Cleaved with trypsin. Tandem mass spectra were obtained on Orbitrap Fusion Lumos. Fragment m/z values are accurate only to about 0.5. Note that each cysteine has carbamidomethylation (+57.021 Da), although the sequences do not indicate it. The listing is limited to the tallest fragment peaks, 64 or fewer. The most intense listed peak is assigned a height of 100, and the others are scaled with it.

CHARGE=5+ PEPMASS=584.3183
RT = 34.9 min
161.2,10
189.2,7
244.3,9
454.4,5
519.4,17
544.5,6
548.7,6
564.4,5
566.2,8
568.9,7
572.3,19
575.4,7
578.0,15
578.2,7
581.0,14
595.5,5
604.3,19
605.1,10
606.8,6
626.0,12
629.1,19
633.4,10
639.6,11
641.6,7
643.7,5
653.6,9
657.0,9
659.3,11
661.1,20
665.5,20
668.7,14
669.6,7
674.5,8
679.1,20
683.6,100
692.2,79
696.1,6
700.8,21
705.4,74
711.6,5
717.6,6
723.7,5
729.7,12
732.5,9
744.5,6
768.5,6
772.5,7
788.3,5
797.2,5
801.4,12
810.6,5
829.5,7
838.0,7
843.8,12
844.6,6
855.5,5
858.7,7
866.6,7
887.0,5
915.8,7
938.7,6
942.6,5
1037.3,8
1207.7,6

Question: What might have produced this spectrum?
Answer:
#1 TSAEQSKLPTGPQEKKPPASSEGKPLPK	99%

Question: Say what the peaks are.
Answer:
- a2, 161.2
- b2, 189.2
- y2, 244.3
- y4, 454.4
- y5-H2O, 564.4
- precursor-H2O^5, 581.0
- b6, 604.3
- y18^3, 626.0
- y6, 639.6
- y19-H2O^3 or b19-H2O^3, 653.6
- y13^2, 668.7
- y21^3, 729.7
- b7 or y14^2, 732.5
- y7, 768.5
- y15^2, 797.2
- y23^3, 801.4
- y8, 855.5
- y20^2, 1037.3
- y12, 1207.7

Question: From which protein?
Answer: Protein bassoon isoform X1 (BSN, A0ABM5FKL8), residues 556 to 583.